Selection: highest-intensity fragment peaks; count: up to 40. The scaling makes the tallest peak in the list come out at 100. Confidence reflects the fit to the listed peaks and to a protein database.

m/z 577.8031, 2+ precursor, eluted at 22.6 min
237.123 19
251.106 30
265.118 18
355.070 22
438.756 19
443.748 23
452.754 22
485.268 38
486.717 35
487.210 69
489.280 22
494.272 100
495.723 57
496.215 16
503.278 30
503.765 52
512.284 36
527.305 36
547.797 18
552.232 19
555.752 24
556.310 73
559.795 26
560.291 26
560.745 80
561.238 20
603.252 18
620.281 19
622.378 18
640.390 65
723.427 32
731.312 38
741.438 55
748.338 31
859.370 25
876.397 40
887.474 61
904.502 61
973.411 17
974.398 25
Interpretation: RQNKLTYTM
Estimated probability: 99%
Other possibilities: none close
Mods: none | Molecular formula: C49H83N15O15S | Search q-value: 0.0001 | Source protein: U5 small nuclear ribonucleoprotein 40 kDa protein (SNRNP40, Q96DI7) | Species: Homo sapiens | Observed mass: 1153.592 Da | Order not fixed by the main ion series: R1-K4
Annotated peaks: 251.106 y2+; 527.305 b4+; 640.390 b5+; 741.438 b6+; 904.502 b7+; 452.754 b7++; 503.278 b8++; 622.378 b5-H2O+; 723.427 b6-H2O+; 887.474 b7-NH3+; 443.748 b7-H2O++; 494.272 b8-H2O++

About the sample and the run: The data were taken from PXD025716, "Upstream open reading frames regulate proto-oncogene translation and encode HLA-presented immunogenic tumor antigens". organism=Homo sapiens. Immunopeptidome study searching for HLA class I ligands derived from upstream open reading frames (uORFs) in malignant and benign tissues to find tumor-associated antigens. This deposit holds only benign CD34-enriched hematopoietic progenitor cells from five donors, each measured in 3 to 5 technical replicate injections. Recorded for this sample: material: CD34-enriched hematopoietic progenitor cells from mobilized blood; clinical group: benign (no hematological malignancy); extract: HLA class I peptides (W6/32 immunoaffinity); method: nano-LC-MS/MS, Orbitrap Fusion Lumos, CID, positive. No protease digestion was performed before the peptides were measured. Fragmentation method: CID.